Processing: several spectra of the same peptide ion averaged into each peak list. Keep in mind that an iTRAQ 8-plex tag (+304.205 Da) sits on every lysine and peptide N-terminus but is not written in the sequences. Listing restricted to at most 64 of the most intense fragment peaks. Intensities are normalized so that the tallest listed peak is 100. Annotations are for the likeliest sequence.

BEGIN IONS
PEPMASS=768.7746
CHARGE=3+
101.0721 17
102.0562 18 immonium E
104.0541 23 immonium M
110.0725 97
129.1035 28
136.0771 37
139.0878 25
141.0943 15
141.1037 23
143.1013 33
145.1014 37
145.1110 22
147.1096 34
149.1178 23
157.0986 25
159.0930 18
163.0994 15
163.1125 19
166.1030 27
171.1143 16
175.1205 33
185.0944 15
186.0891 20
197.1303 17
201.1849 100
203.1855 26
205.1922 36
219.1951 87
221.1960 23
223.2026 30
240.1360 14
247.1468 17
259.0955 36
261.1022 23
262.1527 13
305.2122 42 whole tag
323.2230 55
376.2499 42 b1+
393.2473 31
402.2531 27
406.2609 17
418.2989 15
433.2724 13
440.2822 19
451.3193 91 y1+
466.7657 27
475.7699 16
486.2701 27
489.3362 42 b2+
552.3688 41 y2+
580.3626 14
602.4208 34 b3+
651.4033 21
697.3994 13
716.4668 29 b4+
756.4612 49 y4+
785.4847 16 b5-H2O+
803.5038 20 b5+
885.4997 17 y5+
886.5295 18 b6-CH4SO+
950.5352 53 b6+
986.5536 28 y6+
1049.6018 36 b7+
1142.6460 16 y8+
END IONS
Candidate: ALLNSM[Oxidation]VIGVTEGFTK [0.99]
Mods: oxidation on M6
Chemical formula: C89[13C]14H174N24[15N]2O30S
Calculated mass: 2303.3020 Da
Backbone bonds with an ion: 13 of 15
From protein: Large ribosomal subunit protein uL6 (rplF, P0AG55)
Residues: 70-85
Order not fixed by the main ion series: G9-V10, G13-F14

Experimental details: The sample comes from Escherichia coli. The experiment used HCD for fragmentation.